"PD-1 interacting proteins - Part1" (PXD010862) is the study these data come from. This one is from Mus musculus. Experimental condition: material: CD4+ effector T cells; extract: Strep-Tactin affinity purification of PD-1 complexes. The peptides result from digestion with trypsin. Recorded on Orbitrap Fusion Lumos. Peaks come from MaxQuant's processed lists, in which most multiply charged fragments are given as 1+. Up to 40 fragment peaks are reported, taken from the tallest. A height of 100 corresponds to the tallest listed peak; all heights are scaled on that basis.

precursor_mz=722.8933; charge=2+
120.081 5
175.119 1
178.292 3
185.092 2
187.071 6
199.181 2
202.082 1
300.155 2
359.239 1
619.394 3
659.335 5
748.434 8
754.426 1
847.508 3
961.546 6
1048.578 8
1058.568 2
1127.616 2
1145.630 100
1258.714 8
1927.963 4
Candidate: DALPSNVEFLLAR
Estimated confidence: confident
Mods: none
Calculated monoisotopic mass: 1443.7722 Da
Explained intensity: 90%
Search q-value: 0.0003
Organism: Mus musculus
Peak annotations:
mz,ion
175.119,y1
359.239,y3
619.394,y5
748.434,y6
847.508,y7
961.546,y8
1048.578,y9
1145.630,y10
1258.714,y11
187.071,b2
300.155,b3
1127.616,y10-H2O
185.092,internal-PS
202.082,internal-SN
120.081,immonium F